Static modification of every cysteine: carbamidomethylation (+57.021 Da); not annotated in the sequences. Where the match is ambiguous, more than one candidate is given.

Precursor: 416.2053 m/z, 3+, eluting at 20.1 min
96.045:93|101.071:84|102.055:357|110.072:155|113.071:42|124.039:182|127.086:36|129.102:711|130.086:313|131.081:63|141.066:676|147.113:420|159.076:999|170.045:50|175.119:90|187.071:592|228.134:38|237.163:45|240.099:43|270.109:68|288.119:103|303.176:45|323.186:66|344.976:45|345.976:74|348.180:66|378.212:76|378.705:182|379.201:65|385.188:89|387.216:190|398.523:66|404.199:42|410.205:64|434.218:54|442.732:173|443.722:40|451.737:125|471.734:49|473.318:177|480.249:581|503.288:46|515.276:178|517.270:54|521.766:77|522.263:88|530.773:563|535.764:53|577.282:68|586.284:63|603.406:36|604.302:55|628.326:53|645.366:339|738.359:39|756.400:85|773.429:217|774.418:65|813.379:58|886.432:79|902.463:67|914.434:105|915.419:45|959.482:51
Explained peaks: immonium Q at 101.07, immonium E at 102.06, y1-H2O+ at 129.10, y1-NH3+ at 130.09, y1+ at 147.11, a2+ at 159.08, b2+ at 187.07, y4++ at 237.16, b3-H2O+ at 270.11, b3+ at 288.12, y6++ at 323.19, y7-H2O++ at 378.21, y7-NH3++ at 378.71, y7++ at 387.22, p-H2O+++ at 410.21, y8-H2O++ at 442.73, y8++ at 451.74, y9-NH3++ at 471.73, y4+ at 473.32, y9++ at 480.25, y10-H2O++ at 521.77, y10-NH3++ at 522.26, y10++ at 530.77, y11-H2O++ at 586.28, y6+ at 645.37, y7-NH3+ at 756.40, y7+ at 773.43, y8+ at 902.46, y9+ at 959.48
Shortlist:
1. GETGEQGDRGIK - 99%
PTMs: none | Molecular formula: C49H83N17O21 | Calculated monoisotopic mass: 1245.5949 Da | Matched intensity: 70% | Cleavages seen: 7 of 11 | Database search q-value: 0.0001 | From protein: Collagen alpha-1(I) chain (COL1A1, P02452) | Measured neutral mass: 1245.594 Da

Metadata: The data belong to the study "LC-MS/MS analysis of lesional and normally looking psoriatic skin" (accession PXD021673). This sample is of Homo sapiens origin. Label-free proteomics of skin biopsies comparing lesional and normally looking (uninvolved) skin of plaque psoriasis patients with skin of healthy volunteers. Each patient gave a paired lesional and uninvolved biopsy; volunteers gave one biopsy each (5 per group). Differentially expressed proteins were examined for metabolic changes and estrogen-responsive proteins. enzyme=trypsin. Spectra were acquired by HCD fragmentation; the instrument was Q Exactive.